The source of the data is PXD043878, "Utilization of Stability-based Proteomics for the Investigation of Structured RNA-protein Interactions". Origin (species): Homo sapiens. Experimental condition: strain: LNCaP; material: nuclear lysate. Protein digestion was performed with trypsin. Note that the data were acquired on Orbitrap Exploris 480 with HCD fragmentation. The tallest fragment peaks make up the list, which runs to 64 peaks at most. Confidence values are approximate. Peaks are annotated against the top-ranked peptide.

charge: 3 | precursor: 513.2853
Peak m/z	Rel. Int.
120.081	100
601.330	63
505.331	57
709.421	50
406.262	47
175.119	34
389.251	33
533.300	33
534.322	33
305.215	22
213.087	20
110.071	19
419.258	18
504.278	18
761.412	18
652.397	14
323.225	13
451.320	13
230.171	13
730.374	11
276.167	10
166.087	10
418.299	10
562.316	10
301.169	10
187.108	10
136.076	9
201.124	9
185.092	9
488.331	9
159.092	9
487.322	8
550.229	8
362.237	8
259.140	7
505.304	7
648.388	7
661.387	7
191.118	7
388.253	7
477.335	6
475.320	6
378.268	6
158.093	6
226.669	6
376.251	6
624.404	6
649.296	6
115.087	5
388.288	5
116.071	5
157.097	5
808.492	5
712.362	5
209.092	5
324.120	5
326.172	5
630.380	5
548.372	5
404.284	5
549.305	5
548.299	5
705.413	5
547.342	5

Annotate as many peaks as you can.
* 175.12 = y(1) +R
* 276.17 = y(2) +T
* 389.25 = y(3) +L
* 504.28 = y(4) +D
* 601.33 = y(5) +P
* 301.17 = y(5)++
* 730.37 = y(6) +E
* 406.26 = b(1) +(tmtpro)-T
* 505.33 = b(2) +V
* 652.40 = b(3) +F
* 709.42 = b(4) +G
* 808.49 = b(5) +V
* 158.09 = y(1)-NH3
* 259.14 = y(2)-NH3
* 712.36 = y(6)-H2O
* 487.32 = b(2)-H2O
* 378.27 = a(1)
* 477.34 = a(2)
* 624.40 = a(3)
* 157.10 = internal GV
* 185.09 = internal PD-CO
* 213.09 = internal PD
* 326.17 = internal VEP
* 120.08 = Imm-F
* 305.22 = tag ion

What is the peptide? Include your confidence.
(tmtpro)-TVFGVEPDLTR
Posterior probability: 0.99
Other candidates: none found

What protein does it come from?
Cytosolic non-specific dipeptidase (CNDP2, Q96KP4), residues 403 to 413.

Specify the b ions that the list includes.
b1, b2, b3, b4 and b5.

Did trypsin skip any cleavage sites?
It has none.